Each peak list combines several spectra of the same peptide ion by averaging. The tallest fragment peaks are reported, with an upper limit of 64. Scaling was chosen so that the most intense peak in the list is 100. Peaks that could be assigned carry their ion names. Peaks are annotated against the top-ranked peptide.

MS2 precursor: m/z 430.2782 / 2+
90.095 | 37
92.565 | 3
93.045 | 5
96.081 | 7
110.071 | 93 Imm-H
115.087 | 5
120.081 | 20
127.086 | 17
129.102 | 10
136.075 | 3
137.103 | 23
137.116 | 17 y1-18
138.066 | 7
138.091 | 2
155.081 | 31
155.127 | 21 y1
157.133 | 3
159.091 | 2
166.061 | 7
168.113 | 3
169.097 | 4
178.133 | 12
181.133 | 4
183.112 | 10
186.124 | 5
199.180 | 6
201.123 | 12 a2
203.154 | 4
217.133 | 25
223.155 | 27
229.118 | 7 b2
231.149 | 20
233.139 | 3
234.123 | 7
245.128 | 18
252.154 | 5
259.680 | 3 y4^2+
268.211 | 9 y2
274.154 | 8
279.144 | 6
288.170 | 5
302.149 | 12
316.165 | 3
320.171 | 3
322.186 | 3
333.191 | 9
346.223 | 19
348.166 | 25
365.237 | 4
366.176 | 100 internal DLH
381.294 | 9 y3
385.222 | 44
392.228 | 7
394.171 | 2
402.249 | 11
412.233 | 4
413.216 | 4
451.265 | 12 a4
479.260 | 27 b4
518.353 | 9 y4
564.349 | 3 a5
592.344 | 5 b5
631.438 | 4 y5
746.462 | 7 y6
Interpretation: IDLHLLK(+8.01) (99%)
Modifications: a heavy SILAC label on K7
Chemical formula: C34[13C]6H70N8[15N]2O10
Calculated mass: 858.5418 Da
Share of listed intensity explained: 40%
Bonds covered: 6 of 6
Protein: Small ribosomal subunit protein uS19 (rpsS, P0A7U3)
Species: Escherichia coli
Residues the ladder does not order: none

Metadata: Sample: Escherichia coli. Ion dissociation was performed by HCD.